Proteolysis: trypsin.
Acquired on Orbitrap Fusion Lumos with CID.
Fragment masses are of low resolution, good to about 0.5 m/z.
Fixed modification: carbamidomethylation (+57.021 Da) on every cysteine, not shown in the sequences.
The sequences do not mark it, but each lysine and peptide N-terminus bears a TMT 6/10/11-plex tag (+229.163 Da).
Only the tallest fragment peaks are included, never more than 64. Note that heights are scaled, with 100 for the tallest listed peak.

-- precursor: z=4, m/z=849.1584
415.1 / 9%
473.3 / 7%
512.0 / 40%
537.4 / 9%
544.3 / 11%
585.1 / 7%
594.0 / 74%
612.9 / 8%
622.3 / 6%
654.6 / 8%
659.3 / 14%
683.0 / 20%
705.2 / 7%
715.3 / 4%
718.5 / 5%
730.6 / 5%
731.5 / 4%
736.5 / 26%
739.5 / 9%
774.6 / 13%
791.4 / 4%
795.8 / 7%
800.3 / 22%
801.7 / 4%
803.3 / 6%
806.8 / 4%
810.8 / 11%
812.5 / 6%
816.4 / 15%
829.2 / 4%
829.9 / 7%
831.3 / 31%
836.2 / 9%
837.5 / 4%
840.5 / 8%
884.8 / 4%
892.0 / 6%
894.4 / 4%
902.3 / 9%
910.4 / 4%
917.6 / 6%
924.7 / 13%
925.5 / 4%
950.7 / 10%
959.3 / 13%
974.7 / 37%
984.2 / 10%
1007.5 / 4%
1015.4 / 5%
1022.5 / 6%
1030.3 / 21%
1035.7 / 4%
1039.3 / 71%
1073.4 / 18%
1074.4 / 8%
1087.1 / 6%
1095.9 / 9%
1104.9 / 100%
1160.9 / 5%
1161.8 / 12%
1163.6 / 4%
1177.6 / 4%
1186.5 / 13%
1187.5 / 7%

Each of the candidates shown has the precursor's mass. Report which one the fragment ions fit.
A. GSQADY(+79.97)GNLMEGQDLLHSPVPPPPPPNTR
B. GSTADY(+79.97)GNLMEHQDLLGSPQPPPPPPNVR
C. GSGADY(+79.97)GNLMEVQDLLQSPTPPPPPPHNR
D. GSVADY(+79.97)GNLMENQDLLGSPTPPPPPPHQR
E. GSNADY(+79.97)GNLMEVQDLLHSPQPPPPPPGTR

(D)

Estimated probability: 98%
Assignments: 473.3 b3 | 512.0 y9++ | 537.4 y4 or b8++ | 544.3 b4 | 594.0 b9++ | 659.3 b5 | 683.0 y13++ | 739.5 y14++ | 774.6 y21+++ | 831.3 y23+++ | 902.3 b6 or b14++ | 917.6 y17++ | 950.7 y25+++ | 959.3 b7 | 974.7 y18++ or y26+++ | 1015.4 b16++ | 1022.5 y9 | 1039.3 y19++ | 1073.4 b8 | 1074.4 b8 isotope | 1104.9 y20++ | 1186.5 b9 | 1187.5 b9 isotope